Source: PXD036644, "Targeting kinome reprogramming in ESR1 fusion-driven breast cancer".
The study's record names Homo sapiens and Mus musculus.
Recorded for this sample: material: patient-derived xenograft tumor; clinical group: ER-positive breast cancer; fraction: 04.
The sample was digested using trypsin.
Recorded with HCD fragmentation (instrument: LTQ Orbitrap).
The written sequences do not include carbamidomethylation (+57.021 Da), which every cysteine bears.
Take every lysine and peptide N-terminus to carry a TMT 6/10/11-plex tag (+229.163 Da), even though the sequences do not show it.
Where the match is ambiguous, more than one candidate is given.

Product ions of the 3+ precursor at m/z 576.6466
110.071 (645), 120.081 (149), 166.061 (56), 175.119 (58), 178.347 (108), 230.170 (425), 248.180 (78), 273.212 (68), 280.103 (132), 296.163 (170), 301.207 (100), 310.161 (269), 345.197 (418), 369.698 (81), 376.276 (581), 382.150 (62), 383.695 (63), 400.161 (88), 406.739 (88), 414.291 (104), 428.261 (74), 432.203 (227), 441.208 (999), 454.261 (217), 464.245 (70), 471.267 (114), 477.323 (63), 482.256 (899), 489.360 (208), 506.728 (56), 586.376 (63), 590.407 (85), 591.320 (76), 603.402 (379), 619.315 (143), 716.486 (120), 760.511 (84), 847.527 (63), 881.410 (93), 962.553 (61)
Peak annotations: 376.276 y1, 489.360 y2, 603.402 y3, 716.486 y4, 847.527 y5, 962.553 y6, 345.197 b1, 482.256 b2, 619.315 b3, 310.161 b3^2, 383.695 b4^2, 881.410 b5, 441.208 b5^2, 506.728 b6^2, 586.376 y3-NH3, 464.245 b2-H2O, 432.203 b5-H2O^2, 454.261 a2, 591.320 a3, 400.161 internal HFD, 110.071 imm H, 120.081 imm F, 230.170 cleaved tag
Ranking:
1. DHHFDMINIK [0.99]
Formula: C72[13C]8H124N18[15N]2O20S
Precursor mass error: -2.9 ppm
Share of listed intensity explained: 81%
Protein match: NADH dehydrogenase [ubiquinone] 1 alpha subcomplex assembly factor 4 (NDUFAF4, Q9P032)
Residues: 98-107
Species: Homo sapiens
Precursor neutral mass: 1726.918 Da
Residues whose order the peaks leave open: none